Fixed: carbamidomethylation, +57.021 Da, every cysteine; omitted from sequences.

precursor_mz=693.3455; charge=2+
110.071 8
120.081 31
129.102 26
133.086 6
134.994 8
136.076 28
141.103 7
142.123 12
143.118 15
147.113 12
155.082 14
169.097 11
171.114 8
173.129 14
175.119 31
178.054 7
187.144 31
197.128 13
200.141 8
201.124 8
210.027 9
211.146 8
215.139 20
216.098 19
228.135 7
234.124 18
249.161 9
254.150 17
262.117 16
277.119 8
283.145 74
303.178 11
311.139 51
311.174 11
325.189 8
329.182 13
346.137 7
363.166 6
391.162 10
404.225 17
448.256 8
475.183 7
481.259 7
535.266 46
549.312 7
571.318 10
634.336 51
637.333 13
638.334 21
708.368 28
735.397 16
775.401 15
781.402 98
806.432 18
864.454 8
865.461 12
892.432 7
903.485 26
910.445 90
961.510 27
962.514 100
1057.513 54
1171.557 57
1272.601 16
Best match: ITNFEFVMTGAR
Estimated confidence: 99%
Other possibilities: none in contention
Molecular formula: C62H96N16O18S | Monoisotopic mass: 1384.6809 Da | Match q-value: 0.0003 | From protein: Essential for maintenance of the cell wall protein 1 (EMW1, P42842) | Location: 279-290 | Species: Saccharomyces cerevisiae | Order not shown by the fragments: G10-A11
Interpreted peaks: 781.402 is y7, 910.445 is y8, 1171.557 is y10, 1057.513 is y9, 634.336 is y6, 535.266 is y5, 120.081 is immonium F, 175.119 is y1, 187.144 is a2, 215.139 is b2, 216.098 is int(TN), 234.124 is int(NF-28), 404.225 is y4, 1272.601 is y11, 262.117 is int(NF), 197.128 is b2-18, 329.182 is b3, 311.174 is b3-18, 303.178 is y3, 391.162 is int(NFE), 277.119 is int(FE), 892.432 is y8-18, 363.166 is int(TNF)

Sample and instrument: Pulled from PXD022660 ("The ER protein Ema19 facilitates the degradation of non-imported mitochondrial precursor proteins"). The study covers Chlamydomonas reinhardtii and Saccharomyces cerevisiae. Sample details: material: cell lysate; medium: full medium with 2% glucose; extract: GFP-Trap co-immunoprecipitation, on-bead tryptic digest. The digesting enzyme was trypsin. Which instrument? Q Exactive HF. The software merged each recognised isotope cluster into one peak at charge 1.